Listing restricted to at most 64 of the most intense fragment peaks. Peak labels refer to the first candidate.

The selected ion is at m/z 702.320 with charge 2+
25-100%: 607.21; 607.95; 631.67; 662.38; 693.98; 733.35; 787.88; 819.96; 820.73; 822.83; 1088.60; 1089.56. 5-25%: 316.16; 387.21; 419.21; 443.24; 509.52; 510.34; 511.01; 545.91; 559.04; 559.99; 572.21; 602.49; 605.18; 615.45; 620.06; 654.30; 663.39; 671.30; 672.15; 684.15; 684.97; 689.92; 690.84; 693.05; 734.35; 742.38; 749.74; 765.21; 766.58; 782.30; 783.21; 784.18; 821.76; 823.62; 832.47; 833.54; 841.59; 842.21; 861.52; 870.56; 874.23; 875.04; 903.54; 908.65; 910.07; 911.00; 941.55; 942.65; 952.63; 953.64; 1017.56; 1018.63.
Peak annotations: y(3) at 419.21; y(4) at 605.18; y(5) at 662.38; y(6) at 733.35; y(7) at 832.47; y(9) at 1017.56; y(9)++ at 509.52; y(10) at 1088.60; b(2) at 316.16; b(3) at 387.21; b(5) at 572.21; b(6) at 671.30; b(7) at 742.38; b(6)-NH3 at 654.30; y(5) isotope at 663.39; b(6) isotope at 672.15; y(6) isotope at 734.35; y(7) isotope at 833.54; y(9) isotope at 1018.63; y(10) isotope at 1089.56
Best candidate: WEAGQVAGWEDR
Confidence: 99%
Other contenders: n/a
Modified residues: none; Share of listed intensity explained: 32%; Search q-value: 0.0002; Species: Chlamydomonas reinhardtii; Observed mass: 1402.625 Da

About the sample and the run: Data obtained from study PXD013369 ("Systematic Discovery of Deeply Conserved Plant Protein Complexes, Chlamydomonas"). The sample under study is from Chlamydomonas reinhardtii. Sample conditions: run type: fraction series; strain: UTEX 2337 (cell wall-less); material: whole cells; extract: nuclear extract (CelLytic PN kit); method: size exclusion fractionation (BioSep-SEC-s4000), Orbitrap Fusion; fraction: 27. Enzyme used for proteolysis: trypsin. Fragment tolerance: 0.5 m/z.